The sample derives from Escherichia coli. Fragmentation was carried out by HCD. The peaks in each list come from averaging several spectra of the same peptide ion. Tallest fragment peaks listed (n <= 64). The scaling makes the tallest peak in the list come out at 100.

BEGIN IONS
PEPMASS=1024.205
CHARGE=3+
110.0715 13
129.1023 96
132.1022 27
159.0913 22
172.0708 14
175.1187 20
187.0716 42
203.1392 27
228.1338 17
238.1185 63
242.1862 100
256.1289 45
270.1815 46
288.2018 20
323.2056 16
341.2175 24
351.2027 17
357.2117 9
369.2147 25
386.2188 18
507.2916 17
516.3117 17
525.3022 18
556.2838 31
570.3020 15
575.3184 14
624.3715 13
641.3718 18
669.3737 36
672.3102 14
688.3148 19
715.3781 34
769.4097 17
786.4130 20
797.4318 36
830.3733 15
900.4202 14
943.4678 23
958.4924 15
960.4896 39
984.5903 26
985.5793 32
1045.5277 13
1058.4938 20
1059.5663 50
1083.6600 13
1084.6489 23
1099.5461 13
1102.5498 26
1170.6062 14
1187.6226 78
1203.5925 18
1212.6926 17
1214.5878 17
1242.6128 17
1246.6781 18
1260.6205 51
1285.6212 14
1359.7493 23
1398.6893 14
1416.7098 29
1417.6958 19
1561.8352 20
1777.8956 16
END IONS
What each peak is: 110.07 = Imm-H, 132.10 = y1, 159.09 = Imm-W, 203.14 = y2, 228.13 = b3, 238.12 = int. PGT-H2O, 256.13 = int. PGT, 270.18 = int. IVG, 369.21 = int. PGTI, 525.30 = int. PGTIVG, 556.28 = b6, 641.37 = a7, 669.37 = b7, 715.38 = y6, 786.41 = y7, 797.43 = b8, 943.47 = b9-NH3, 958.49 = y9, 960.49 = b9, 1045.53 = y10, 1059.57 = b10, 1102.55 = y11, 1170.61 = b11-NH3, 1187.62 = b11, 1203.59 = y12, 1242.61 = y13-H2O, 1260.62 = y13, 1398.69 = y15-H2O, 1416.71 = y15, 1417.70 = y15 13C
Shortlist:
1) AVGWAALQYVQPGTIVGVGTGSTAAHFIDAL (confidence 99%)
Mods: none; Share of listed intensity explained: 53%; Bond coverage: 17 of 30; Protein: Ribose-5-phosphate isomerase A (rpiA, P0A7Z0); Location: 9-39; Protein's organism: Escherichia coli; Residues whose order the peaks leave open: A1-G3, W4-A6, P12-V16, G17-V18, T23-A24, H26-D29